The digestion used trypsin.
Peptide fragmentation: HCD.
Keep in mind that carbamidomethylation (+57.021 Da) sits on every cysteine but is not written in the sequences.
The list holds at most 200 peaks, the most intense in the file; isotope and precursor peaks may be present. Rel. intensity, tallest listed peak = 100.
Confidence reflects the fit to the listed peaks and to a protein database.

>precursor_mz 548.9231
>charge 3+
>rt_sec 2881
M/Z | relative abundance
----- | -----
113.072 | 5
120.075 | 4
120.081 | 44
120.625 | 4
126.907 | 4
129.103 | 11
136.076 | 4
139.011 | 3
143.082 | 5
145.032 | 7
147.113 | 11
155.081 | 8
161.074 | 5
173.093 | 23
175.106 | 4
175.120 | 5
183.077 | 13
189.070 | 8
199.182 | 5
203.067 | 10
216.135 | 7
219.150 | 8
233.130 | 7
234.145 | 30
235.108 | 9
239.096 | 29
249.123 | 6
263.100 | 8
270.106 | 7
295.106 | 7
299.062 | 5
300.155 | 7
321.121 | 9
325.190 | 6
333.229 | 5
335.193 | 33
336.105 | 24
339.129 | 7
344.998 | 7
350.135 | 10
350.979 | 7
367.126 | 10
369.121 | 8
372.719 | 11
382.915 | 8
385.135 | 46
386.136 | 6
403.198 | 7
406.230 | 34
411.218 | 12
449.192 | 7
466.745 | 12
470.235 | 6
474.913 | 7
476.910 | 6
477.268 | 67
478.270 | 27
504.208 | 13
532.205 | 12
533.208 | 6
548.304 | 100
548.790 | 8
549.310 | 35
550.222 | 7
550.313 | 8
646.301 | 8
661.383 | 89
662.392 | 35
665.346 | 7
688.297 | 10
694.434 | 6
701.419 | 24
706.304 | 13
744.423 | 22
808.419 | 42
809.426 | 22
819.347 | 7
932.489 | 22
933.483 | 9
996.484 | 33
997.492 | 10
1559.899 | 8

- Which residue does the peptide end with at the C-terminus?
  K = lysine.

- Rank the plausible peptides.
  EASDFVGMM[Oxidation]LAAATSK (0.98)

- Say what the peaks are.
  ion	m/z
immonium F	120.081
y1-H2O	129.103
AA internal	143.082
y1	147.113
GM-CO internal	161.074
a2	173.093
b2-H2O	183.077
GM internal	189.070
SD internal	203.067
y2-H2O	216.135
y2	234.145
b3-H2O	270.106
y3	335.193
GMM[Oxidation] internal	336.105
SDF internal	350.135
b4-H2O	385.135
b4-H2O+i	386.136
M[Oxidation]LAA internal	403.198
y4	406.230
GMM[Oxidation]L internal	449.192
y9^2	470.235
y5	477.268
y5+i	478.270
b5-H2O	532.205
b5-H2O+i	533.208
y7	661.383
y7+i	662.392
b7-H2O	688.297
b7	706.304
y8-CH4SO	744.423
y8	808.419
y8+i	809.426
y10-CH4SO	932.489
y10	996.484
y10+i	997.492

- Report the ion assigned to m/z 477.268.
  m/z 477.268 is identified as y5, representing the last 5 residues (AATSK), charge 1+.

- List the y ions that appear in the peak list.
  y1, y2, y3, y4, y5, y7, y8, y9 and y10.